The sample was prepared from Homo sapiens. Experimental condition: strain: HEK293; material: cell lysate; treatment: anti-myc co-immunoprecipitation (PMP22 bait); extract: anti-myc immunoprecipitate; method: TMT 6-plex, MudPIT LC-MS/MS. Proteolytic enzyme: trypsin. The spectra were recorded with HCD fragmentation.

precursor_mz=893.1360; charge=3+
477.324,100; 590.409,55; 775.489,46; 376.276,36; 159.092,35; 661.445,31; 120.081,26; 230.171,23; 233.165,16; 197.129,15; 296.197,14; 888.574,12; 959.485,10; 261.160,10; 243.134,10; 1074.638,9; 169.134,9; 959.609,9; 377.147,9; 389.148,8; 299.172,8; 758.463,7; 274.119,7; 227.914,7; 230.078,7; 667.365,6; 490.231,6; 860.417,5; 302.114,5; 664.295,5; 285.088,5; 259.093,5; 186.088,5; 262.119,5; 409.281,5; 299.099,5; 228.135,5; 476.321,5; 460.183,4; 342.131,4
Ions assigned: 477.32 -> y2 | 590.41 -> y3 | 775.49 -> y5 | 376.28 -> y1 | 159.09 -> immonium W | 661.45 -> y4 | 120.08 -> immonium F | 230.17 -> intact tag | 233.17 -> a2 | 197.13 -> internal PV | 296.20 -> internal PVV | 888.57 -> y6 | 959.49 -> b9 | 261.16 -> b2 | 243.13 -> internal LE | 1074.64 -> y8 | 169.13 -> internal PV-CO | 959.61 -> y7 | 377.15 -> internal FND | 389.15 -> internal SWD | 299.17 -> internal ALN | 758.46 -> y5-NH3 | 274.12 -> internal SW | 230.08 -> internal ND | 667.37 -> internal PVVLEE | 490.23 -> b4 | 860.42 -> b8 | 302.11 -> internal WD | 664.30 -> b6 | 259.09 -> internal EE | 186.09 -> internal NA | 262.12 -> internal FN | 409.28 -> internal PVVL | 228.14 -> internal LN | 460.18 -> internal SWDA
Rank 1: LFNDSSPVVLEESWDALNAITK(tmt) 99%
PTMs: a TMT 6/10/11-plex tag on K22; Theoretical neutral mass: 2676.3850 Da; Mass error: +0.5 ppm; Bonds covered: 13 of 21; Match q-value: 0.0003; Source protein: Stalled ribosome sensor GCN1 (GCN1, Q92616); Residues: 2200-2221; Neutral mass: 2676.386 Da; Residues whose order the peaks leave open: L1-F2, N3-D4, P7-V8, L10-W14